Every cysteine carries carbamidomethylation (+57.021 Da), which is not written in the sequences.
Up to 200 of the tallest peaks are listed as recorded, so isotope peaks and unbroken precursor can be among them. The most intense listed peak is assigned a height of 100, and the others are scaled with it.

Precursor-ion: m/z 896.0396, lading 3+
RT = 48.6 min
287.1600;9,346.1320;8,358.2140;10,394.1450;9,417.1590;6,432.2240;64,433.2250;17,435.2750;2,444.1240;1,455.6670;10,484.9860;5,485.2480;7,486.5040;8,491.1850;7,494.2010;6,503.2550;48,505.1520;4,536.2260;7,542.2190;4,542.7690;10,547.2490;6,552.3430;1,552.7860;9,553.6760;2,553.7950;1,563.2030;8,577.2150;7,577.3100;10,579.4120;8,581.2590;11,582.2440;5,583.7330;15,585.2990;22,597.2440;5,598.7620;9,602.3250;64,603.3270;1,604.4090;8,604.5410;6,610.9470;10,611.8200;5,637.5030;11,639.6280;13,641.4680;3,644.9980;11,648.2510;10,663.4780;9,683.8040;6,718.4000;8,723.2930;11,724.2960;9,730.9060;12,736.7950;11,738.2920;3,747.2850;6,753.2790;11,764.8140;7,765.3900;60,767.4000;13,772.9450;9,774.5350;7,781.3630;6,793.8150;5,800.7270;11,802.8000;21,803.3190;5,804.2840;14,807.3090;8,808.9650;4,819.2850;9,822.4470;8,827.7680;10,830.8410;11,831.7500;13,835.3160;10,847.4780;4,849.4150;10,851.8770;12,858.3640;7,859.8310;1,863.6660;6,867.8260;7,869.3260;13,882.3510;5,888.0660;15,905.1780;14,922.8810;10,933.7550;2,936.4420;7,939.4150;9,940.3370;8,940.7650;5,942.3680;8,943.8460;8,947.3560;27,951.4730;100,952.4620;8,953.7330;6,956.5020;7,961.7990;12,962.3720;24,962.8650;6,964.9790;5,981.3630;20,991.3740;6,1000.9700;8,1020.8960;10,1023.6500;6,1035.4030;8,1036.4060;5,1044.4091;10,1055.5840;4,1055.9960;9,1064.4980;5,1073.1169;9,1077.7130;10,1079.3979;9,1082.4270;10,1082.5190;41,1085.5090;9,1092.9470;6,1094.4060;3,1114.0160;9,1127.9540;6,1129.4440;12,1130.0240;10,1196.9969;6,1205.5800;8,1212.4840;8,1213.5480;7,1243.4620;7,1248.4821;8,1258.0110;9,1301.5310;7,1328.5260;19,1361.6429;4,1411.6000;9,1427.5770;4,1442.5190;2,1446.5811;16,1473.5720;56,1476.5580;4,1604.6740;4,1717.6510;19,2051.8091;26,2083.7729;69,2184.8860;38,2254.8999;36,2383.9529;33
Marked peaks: [(432.22, "y3 +EQR"), (503.26, "y4 +A"), (602.33, "y5 +V"), (765.39, "y6 +Y"), (951.47, "y7 +W"), (1082.52, "y8 +M"), (1213.55, "y9 +M"), (1604.67, "y12 +EDF"), (747.29, "b6"), (455.67, "b7 2+ +Y"), (981.36, "b8 +A"), (491.19, "b8 2+"), (1082.43, "b9 +T"), (1473.57, "b12 +EDF"), (802.80, "b13 2+ +M"), (2254.90, "b18"), (1127.95, "b18 2+"), (2383.95, "b19 +E"), (485.25, "y4-H2O"), (585.30, "y5-NH3"), (1064.50, "y8-H2O"), (598.76, "y9-NH3 2+"), (1717.65, "b14-H2O"), (394.15, "DFM internal"), (417.16, "ATED internal"), (433.23, "y3 isotope"), (603.33, "y5 isotope")]
Match: CRAEN[Deamidated]DYATEDFMMWYVAEQR
ID confidence: 0.90
Competing matches: -
Modifications: deamidation on N5 | Formula: C115H164N30O39S3 | Calculated monoisotopic mass: 2685.0934 Da | Precursor error: +1.3 ppm | Source protein: Ferritin (SAMN05444388_109126, A0A1M5S586) | Neutral mass: 2685.097 Da | Residues whose order the peaks leave open: C1-D6, E10-F12, Q20-R21

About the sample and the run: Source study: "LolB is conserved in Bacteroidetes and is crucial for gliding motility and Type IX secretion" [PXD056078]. This one is from Flavobacterium johnsoniae. Digestion enzyme: trypsin. MS used: timsTOF Pro.